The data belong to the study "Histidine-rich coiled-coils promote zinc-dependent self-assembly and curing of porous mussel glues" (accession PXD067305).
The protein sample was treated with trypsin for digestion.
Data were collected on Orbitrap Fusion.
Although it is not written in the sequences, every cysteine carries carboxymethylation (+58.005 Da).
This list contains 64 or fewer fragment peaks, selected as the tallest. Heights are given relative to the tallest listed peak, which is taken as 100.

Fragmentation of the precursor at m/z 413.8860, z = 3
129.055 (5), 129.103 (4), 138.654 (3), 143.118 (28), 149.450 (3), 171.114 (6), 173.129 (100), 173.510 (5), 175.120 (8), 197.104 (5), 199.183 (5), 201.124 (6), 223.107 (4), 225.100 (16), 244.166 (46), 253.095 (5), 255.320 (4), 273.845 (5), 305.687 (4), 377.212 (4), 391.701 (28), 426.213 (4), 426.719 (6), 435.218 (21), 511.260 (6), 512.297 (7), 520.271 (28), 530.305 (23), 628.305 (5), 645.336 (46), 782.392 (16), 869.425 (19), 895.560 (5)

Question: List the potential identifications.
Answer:
* SLGLSHDQNLR (0.99)

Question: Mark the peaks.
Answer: y1 (175.12) | y4 (530.31) | y5 (645.34) | y6 (782.39) | y6²⁺ (391.70) | y7 (869.43) | y7²⁺ (435.22) | y9²⁺ (520.27) | b2 (201.12) | y4-H2O (512.30) | y5-NH3 (628.31) | y7-H2O²⁺ (426.21) | y9-H2O²⁺ (511.26) | a2 (173.13) | int LG-CO (143.12) | int LG (171.11) | int SH-CO (197.10) | int SH (225.10) | int HD (253.10)

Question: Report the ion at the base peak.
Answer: The peak at m/z 173.129 is the ion a2, which here means the first 2 residues (SL), charge 1+, minus CO.

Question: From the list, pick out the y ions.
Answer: y1, y4, y5, y6, y7 and y9.